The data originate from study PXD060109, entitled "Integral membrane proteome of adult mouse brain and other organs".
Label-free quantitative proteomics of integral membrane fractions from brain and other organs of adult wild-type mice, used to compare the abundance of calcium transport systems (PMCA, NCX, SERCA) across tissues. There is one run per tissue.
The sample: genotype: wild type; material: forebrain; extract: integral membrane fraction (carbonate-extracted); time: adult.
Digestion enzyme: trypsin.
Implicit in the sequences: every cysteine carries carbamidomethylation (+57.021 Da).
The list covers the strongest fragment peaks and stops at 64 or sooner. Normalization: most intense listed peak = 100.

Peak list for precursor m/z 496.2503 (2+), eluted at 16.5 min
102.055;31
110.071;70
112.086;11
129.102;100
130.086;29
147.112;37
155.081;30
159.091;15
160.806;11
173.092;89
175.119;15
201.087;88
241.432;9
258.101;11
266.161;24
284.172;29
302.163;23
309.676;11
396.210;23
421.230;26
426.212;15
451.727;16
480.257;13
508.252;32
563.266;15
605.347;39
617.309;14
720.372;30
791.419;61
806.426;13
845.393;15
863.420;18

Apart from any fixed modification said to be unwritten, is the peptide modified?
No, none.

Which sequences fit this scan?
AEADALHHK, 0.99

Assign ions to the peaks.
{"imm(E)": 102.055, "imm(H)": 110.071, "y1-H2O": 129.102, "y1-NH3": 130.086, "y1": 147.112, "a2": 173.092, "b2": 201.087, "y2-H2O": 266.161, "y2": 284.172, "y7++": 396.210, "y3": 421.230, "y8-H2O++": 451.727, "y5": 605.347, "y6": 720.372, "y7": 791.419, "b8": 845.393}

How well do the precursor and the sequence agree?
Calculated m/z 496.2514 implies an error of -2.3 ppm.

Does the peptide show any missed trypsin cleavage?
Count: 0.

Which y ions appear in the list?
y1, y2, y3, y5, y6 and y7.